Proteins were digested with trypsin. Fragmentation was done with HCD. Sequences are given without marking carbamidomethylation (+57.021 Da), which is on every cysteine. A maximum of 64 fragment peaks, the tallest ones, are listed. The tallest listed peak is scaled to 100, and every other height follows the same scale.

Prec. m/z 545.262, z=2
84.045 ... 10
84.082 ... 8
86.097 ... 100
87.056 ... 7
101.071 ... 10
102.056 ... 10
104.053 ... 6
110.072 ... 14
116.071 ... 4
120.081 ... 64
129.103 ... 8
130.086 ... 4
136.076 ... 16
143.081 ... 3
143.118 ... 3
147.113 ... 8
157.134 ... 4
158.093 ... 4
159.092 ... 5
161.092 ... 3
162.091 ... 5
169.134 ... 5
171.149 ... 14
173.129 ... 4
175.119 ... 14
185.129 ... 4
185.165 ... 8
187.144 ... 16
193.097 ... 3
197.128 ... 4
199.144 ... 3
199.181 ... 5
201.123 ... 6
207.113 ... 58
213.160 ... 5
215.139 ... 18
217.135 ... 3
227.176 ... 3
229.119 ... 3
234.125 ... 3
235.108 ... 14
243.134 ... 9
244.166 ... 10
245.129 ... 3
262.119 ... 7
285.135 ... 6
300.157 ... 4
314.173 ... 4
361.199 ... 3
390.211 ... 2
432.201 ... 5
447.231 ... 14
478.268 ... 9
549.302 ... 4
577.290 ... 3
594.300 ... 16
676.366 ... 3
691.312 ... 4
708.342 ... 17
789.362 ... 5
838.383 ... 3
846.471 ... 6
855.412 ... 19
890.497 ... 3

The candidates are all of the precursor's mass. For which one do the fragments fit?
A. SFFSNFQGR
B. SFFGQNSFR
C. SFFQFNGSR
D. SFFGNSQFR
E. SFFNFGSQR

SFFNFGSQR (E). b and y ions that find a matching peak: 4 for A, 4 for B, 4 for C, 4 for D and 7 for E.

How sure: confident
Peaks accounted for: [(175.119, "y1"), (390.211, "y3"), (447.231, "y4"), (594.300, "y5"), (708.342, "y6"), (855.412, "y7"), (235.108, "b2"), (158.093, "y1-NH3"), (691.312, "y6-NH3"), (838.383, "y7-NH3"), (207.113, "a2"), (84.045, "imm Q-NH3"), (87.056, "imm N"), (101.071, "imm Q"), (120.081, "imm F")]
Further peaks fit a co-eluting peptide: VVDLLAPYAK [z=2] - y1 147.113, b2 199.144, b3 314.173, y4 478.268, y5 549.302, y8 890.497